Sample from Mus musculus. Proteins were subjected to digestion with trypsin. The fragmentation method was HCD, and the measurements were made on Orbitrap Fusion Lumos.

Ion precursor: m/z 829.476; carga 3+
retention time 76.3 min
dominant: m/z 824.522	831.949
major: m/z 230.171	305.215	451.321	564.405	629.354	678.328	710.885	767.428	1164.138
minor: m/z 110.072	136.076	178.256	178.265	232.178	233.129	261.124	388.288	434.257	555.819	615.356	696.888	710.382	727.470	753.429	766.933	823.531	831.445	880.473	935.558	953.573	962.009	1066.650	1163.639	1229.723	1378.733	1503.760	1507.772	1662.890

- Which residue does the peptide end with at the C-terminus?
  Lysine (K).

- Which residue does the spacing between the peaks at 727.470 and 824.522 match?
  The gap equals 97.052 and corresponds to proline (P), which has a residue mass of 97.053.

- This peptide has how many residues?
  Its length is 12 residues.

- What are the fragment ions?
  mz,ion
136.076,imm(Y)
233.129,int. PY-CO
261.124,int. PY
305.215,whole tag
434.257,b(1)
451.321,y(1)
555.819,b(4)²⁺
564.405,y(2)
615.356,y(7)²⁺
629.354,b(5)²⁺
678.328,b(3)
710.885,b(6)²⁺
727.470,y(3)
767.428,b(7)²⁺
824.522,y(4)
831.949,b(8)²⁺
880.473,b(9)²⁺
935.558,y(5)-H2O
953.573,y(5)
962.009,b(10)²⁺
1066.650,y(6)
1229.723,y(7)
1662.890,b(8)

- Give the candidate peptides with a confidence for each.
  [+304.2071]-EEDK[+304.2071]FYLEPYLK[+304.2071] [confident]

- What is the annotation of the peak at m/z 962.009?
  Ion b(10)²⁺ is the peak at m/z 962.009: the first 10 residues (EEDKFYLEPY), charge 2+.

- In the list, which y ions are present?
  y1, y2, y3, y4, y5, y6 and y7.

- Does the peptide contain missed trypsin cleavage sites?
  It contains 1, located after K4.